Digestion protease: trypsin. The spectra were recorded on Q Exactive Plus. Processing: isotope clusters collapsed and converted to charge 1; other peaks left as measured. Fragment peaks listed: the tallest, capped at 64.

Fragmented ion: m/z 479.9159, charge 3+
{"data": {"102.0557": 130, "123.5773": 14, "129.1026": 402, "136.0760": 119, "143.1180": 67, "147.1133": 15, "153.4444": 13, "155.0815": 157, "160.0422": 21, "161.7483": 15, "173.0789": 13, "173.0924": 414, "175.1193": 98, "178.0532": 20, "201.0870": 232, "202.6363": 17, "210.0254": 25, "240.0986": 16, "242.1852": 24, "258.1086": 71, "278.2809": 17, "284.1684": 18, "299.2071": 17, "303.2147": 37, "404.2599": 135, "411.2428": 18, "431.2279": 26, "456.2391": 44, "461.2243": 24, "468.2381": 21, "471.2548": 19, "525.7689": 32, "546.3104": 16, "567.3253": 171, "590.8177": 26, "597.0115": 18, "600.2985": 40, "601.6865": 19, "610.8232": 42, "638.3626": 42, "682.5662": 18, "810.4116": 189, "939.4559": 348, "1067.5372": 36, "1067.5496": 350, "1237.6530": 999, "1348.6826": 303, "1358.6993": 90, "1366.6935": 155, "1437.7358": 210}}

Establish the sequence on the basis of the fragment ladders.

For the precursor at m/z 479.9159 in charge state 3+, the neutral mass is 1436.726 Da.

y series (read from the C-terminus; start 19.018, water plus a proton):
y1 175.1193: +156.1015 = R
y2 303.2147: +128.0954 = K
y3 404.2599: +101.0452 = T
y4 567.3253: +163.0654 = Y
y5 638.3626: +71.0373 = A
y6 810.4116: +172.0490 = D(+57.02)
y7 939.4559: +129.0443 = E
y8 1067.5496: +128.0937 = K
y10 1237.6530: +170.1034 = tentatively A + V, or G + L/I, order unknown
y11 1366.6935: +129.0405 = E
From the end of the y ladder to the whole peptide (MH+): 71.04 = A

b ladder (N-terminus first), start = proton (1.007):
b2 201.0870: +200.0797 = tentatively A + E, order unknown
b3 258.1086: +57.0216 = G

Between the cleavages of b 258.1086 and y 1067.5496, by the precursor mass: 113.08 = L/I

The spectrum is assigned to AEGLKED(+57.02)AYTKR, calculated mass 1436.726 Da. The masses do not tell L from I, so that choice is not read from the ladders.

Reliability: 90%
Peaks accounted for:
| m/z | ion |
|---|---|
| 175.1193 | y1 |
| 303.2147 | y2 |
| 404.2599 | y3 |
| 202.6363 | y3++ |
| 567.3253 | y4 |
| 284.1684 | y4++ |
| 638.3626 | y5 |
| 810.4116 | y6 |
| 939.4559 | y7 |
| 1067.5496 | y8 |
| 590.8177 | y9++ |
| 1237.6530 | y10 |
| 1366.6935 | y11 |
| 456.2391 | y11+++ |
| 201.0870 | b2 |
| 258.1086 | b3 |
| 461.2243 | y7-H2O++ |
| 525.7689 | y8-NH3++ |
| 610.8232 | y10-NH3++ |
| 1348.6826 | y11-H2O |
| 240.0986 | b3-H2O |
| 173.0924 | a2 |
| 1437.7358 | p |
| 242.1852 | internal-LK |
| 299.2071 | internal-GLK |
| 102.0557 | immonium E |
| 136.0760 | immonium Y |